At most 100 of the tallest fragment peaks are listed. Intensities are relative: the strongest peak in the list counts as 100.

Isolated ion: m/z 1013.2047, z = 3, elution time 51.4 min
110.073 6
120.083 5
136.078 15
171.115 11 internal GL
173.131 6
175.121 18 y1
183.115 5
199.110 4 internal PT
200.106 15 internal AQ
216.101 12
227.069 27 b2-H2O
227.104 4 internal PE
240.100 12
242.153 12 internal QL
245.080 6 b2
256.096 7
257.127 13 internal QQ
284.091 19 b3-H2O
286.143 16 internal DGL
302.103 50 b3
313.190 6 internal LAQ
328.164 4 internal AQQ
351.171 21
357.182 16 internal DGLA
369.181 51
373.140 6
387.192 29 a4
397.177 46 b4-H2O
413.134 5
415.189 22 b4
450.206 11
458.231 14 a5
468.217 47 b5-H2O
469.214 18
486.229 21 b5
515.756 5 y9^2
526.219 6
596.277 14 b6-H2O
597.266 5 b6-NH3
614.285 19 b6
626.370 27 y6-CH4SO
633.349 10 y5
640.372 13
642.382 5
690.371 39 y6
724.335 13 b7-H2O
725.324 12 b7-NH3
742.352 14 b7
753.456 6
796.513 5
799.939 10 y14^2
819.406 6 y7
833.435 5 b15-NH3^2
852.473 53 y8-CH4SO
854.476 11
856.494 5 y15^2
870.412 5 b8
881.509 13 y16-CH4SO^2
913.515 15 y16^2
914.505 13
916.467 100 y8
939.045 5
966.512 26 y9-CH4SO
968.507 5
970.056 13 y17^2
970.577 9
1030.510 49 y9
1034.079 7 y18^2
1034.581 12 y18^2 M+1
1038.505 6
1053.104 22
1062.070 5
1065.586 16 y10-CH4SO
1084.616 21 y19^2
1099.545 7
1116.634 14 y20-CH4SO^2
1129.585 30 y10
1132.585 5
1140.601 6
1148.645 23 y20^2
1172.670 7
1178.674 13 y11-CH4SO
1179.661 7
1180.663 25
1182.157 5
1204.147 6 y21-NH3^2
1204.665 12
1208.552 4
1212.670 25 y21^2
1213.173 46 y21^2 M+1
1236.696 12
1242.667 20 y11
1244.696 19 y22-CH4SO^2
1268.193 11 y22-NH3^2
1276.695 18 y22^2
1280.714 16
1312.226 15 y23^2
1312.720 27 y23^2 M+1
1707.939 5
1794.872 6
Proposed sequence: EDGLAQQQTQLNLRSLLVNPEGPTLM(ox)R (very high, 99%)
Modifications: oxidation on M26
Protein match: Fatty acid synthase (FASN, P49327)
Location: 2207-2233
Organism: Homo sapiens

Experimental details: The sample material stems from Homo sapiens. enzyme=trypsin. Fragmentation mode: HCD.